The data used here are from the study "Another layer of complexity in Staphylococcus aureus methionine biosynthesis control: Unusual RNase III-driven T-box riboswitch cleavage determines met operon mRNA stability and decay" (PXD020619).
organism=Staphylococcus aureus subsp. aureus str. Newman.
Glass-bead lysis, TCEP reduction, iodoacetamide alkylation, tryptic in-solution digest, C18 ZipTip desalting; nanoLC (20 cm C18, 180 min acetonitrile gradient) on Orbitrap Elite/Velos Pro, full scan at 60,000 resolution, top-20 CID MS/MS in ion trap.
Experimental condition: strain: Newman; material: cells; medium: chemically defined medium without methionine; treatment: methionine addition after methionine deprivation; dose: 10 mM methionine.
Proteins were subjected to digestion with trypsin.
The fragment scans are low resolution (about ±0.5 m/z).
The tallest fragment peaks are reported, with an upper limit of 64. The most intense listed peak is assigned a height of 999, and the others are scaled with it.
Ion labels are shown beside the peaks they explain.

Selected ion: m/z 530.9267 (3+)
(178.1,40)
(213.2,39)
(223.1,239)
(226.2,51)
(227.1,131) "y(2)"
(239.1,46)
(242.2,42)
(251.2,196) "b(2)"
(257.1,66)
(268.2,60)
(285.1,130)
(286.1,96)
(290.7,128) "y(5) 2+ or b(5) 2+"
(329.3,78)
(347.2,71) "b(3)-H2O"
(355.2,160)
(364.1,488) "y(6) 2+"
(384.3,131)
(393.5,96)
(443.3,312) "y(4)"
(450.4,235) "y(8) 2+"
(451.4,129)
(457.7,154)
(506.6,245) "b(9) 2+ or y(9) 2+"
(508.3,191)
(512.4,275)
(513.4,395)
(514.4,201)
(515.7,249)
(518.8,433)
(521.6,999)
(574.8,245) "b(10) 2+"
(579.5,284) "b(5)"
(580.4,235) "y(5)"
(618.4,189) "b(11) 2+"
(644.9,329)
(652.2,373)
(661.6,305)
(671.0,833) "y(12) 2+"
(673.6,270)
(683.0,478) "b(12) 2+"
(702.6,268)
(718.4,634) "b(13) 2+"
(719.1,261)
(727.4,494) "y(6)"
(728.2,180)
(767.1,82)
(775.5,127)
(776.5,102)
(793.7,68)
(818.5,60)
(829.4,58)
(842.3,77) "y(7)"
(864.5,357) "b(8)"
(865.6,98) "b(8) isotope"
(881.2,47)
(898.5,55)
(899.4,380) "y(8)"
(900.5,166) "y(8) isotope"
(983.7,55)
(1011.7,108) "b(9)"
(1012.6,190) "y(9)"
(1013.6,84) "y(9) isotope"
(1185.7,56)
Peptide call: HINTLIGDFHSEAH, 99%
Elemental formula: C70H103N21O22
Error: -0.2 ppm
Explained intensity: 49%
Bond coverage: 10 of 13
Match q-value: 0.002
Protein match: Uncharacterized protein (NWMN_2250, A0A0H3KER0)
Residues: 126-139
Observed mass: 1589.758 Da
Cleavage: one end was not made by the enzyme
Stretches of unproven order: H1-I2, N3-L5